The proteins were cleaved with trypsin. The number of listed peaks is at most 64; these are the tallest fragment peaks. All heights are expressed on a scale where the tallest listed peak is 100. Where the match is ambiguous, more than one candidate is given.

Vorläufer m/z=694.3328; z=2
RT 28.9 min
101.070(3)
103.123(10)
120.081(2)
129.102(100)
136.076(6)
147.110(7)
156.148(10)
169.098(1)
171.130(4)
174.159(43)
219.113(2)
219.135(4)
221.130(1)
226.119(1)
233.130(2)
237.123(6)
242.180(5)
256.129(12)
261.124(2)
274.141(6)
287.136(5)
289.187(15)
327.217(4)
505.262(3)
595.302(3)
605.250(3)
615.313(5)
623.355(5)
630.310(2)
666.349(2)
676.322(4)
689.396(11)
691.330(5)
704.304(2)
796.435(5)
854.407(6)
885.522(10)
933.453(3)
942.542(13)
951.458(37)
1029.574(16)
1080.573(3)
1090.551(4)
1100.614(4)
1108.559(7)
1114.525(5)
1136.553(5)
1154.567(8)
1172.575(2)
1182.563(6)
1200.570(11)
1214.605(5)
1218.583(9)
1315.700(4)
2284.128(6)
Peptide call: TATYPYWDAATK
Assignment confidence: high, 99%
Calculated monoisotopic mass: 1386.6456 Da; Matched intensity: 40%; Backbone bonds with an ion: 5 of 11; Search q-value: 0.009; Measured neutral mass: 1386.651 Da
Peak annotations:
129.10  y1-H2O+
136.08  immonium Y
147.11  y1+
256.13  b3-H2O+
274.14  b3+
505.26  y5+
854.41  y7+
933.45  y8-H2O+
951.46  y8+
1114.53  y9+